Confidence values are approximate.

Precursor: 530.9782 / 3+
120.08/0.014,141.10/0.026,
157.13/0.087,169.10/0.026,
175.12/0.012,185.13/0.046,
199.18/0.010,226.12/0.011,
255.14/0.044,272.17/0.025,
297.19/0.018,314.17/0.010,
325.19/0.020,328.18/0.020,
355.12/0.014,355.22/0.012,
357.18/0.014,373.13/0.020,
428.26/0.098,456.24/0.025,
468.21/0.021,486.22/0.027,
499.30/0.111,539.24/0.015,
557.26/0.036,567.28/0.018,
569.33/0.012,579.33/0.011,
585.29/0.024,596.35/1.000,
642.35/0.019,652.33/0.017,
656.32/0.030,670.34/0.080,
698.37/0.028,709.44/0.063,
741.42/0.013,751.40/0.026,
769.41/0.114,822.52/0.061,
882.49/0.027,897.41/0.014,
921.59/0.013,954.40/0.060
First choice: ALEGADLVIIPAGVPR
Confidence: 98%
Other contenders: nothing close
Modified residues: none
Chemical formula: C72H123N19O21
Calculated monoisotopic mass: 1589.9141 Da
Precursor error: -0.8 ppm
Explained intensity: 87%
Cleavages seen: 11 of 15
Observed mass: 1589.913 Da
Residues the ladder does not order: A1-L2, G4-D6, G13-V14
Annotated peaks: 596.35: y6 | 769.41: b8 | 499.30: y5 | 428.26: y4 | 157.13: a2 | 670.34: b7 | 709.44: y7 | 822.52: y8 | 185.13: b2 | 255.14: y2-17 | 557.26: b6 | 882.49: b9 | 169.10: int PA | 751.40: b8-18 | 141.10: int PA-28 | 272.17: y2 | 328.18: int DLV | 325.19: int PAGV | 373.13: int EGAD | 642.35: a7 | 652.33: b7-18 | 539.24: b6-18 | 357.18: int GADL | 741.42: a8 | 921.59: y9 | 355.22: y7^2+ | 175.12: y1 | 579.33: y6-17 | 226.12: int PAG | 314.17: b3

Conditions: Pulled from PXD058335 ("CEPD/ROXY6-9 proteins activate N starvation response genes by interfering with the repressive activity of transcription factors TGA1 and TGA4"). The analysed material came from Arabidopsis thaliana. Recorded for this sample: strain: Col-0; material: root; treatment: biotin 150 µM, 1 h; extract: streptavidin pull-down of biotinylated proteins. Enzymatic digestion was performed using trypsin. Instrument of acquisition: Q Exactive HF. Processing: isotope clusters collapsed and converted to charge 1; other peaks left as measured.